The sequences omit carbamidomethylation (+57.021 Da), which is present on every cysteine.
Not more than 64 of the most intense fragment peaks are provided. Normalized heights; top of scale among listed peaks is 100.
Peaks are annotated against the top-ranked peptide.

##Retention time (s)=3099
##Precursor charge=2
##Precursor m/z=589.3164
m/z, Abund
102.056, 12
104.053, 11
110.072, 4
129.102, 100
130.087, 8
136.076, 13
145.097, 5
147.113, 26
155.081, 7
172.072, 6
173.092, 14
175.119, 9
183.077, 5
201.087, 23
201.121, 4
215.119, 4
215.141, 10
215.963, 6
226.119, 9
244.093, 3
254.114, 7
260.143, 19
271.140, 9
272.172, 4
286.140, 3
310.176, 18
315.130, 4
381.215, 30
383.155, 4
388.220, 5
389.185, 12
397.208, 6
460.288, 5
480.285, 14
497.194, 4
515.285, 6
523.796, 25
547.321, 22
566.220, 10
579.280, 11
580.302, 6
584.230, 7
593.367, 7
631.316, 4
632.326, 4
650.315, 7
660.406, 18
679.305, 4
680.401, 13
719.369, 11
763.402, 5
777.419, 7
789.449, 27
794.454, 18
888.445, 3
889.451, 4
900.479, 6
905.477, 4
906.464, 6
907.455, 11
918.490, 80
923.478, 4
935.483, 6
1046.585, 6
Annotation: y8 at 918.49, y7 at 789.45, y9++ at 523.80, y5 at 547.32, b2 at 260.14, y6 at 660.41, b3 at 389.19, E immonium at 102.06, M immonium at 104.05, y1 at 175.12, y9 at 1046.59, y9-NH3++ at 515.29, y8-H2O at 900.48, y4 at 460.29, b5 at 631.32
Top candidate: MKEELSALTR - 0.99
Modified residues: none
Calculated mass: 1176.6173 Da
Precursor error: +0.8 ppm
Share of listed intensity explained: 34%
Backbone bonds with an ion: 7 of 9
Source protein: Synemin (Synm, Q70IV5)
Species: Mus musculus
Observed mass: 1176.618 Da
Residues whose order the peaks leave open: A7-T9
Looks chimeric with: EITALAPSTM[Oxidation]K, 2+, precursor 589.31. Ions: y1 at 147.11, y5 at 579.28, y6 at 650.32, y7 at 763.40, y9 at 935.48

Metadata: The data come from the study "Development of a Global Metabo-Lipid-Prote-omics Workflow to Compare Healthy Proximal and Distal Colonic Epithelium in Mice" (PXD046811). Derived from Mus musculus. Sample conditions: genotype: wild type; health: healthy. Digest: trypsin. Setup: Q Exactive HF-X, HCD.